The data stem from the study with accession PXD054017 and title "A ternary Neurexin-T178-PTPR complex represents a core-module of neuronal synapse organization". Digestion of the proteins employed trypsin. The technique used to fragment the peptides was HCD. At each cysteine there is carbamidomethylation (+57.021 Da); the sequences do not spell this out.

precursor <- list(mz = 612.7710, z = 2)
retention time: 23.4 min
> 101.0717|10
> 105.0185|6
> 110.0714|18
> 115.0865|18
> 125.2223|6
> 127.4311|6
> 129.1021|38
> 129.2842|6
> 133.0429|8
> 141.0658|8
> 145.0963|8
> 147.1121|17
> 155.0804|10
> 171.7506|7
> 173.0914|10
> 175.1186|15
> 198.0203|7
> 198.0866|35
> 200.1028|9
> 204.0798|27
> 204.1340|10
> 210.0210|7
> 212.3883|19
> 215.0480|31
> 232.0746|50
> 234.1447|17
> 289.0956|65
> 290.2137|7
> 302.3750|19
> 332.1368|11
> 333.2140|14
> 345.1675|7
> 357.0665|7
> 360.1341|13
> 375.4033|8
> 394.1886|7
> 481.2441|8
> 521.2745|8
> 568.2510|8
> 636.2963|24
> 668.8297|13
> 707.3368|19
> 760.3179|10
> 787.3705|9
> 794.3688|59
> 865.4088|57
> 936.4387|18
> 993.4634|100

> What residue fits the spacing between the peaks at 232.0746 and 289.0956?
Spacing 57.0210 -> glycine (G), residue mass 57.0215.

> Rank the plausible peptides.
ACGAASACE(+14.02)VSK
Assignment confidence: highly likely, 90%
Close rivals: nothing close

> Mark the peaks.
- y1, 147.1121
- y2, 234.1447
- y3, 333.2140
- y5, 636.2963
- y6, 707.3368
- y7, 794.3688
- y8, 865.4088
- y9, 936.4387
- y10, 993.4634
- b2, 232.0746
- b3, 289.0956
- b4, 360.1341
- y1-H2O, 129.1021
- y6-H2O++, 345.1675
- y11-H2O++, 568.2510
- a2, 204.0798
- a4, 332.1368
- int GAA, 200.1028
- Imm-C(cam), 133.0429